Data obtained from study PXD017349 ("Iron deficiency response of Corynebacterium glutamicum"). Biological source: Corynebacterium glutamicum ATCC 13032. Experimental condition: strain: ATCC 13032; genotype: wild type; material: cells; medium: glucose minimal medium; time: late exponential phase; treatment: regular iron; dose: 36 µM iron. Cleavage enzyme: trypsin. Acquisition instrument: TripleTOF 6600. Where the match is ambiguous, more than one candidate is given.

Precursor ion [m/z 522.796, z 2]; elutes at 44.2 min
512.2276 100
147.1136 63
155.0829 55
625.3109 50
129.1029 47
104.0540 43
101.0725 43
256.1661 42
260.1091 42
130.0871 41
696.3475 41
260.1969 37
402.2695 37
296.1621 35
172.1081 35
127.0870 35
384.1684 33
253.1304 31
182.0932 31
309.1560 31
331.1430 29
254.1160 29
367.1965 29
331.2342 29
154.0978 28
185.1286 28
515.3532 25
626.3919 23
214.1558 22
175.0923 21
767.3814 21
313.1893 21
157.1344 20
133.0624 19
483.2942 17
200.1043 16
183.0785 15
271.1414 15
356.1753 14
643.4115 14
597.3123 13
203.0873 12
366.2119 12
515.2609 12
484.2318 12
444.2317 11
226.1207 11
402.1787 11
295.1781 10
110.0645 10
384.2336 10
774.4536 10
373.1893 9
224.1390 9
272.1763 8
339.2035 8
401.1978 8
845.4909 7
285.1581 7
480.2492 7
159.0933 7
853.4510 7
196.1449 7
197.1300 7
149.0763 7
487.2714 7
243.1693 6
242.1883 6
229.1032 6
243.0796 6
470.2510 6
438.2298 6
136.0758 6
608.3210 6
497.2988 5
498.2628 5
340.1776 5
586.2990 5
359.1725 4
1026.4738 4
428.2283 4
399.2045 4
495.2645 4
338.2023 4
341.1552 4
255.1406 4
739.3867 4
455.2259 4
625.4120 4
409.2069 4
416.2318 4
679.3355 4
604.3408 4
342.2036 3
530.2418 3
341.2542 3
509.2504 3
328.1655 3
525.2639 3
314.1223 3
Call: QAAMQIAALK
Chance of being right: 0.99
Mods: none
Molecular formula: C45H81N13O13S
Monoisotopic mass: 1043.5798 Da
Intensity explained: 60%
Backbone bonds with an ion: 8 of 9
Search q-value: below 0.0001
From protein: Elongation factor Ts (tsf, Q8NP02)
Protein's organism: Corynebacterium glutamicum
Observed mass: 1043.577 Da
Residues whose order the peaks leave open: Q1-A2
Peaks accounted for:
512.2276  b5-H2O
147.1136  y1
625.3109  b6-H2O
129.1029  y1-H2O
104.0540  imm(M)
101.0725  a1
256.1661  internal IAA
130.0871  y1-NH3
696.3475  b7-H2O
260.1969  y2
402.2695  y4
172.1081  a2
384.1684  b4-H2O
253.1304  b3-H2O
182.0932  b2-H2O
331.1430  internal AMQ
254.1160  b3-NH3
331.2342  y3
185.1286  internal IA
515.3532  y5
626.3919  y6-NH3
767.3814  b8-H2O
313.1893  internal QIA
157.1344  internal IA-CO
200.1043  b2
183.0785  b2-NH3
271.1414  b3
643.4115  y6
402.1787  b4
774.4536  y7
373.1893  internal MQI
845.4909  y8
243.1693  y2-NH3
242.1883  y2-H2O
530.2418  b5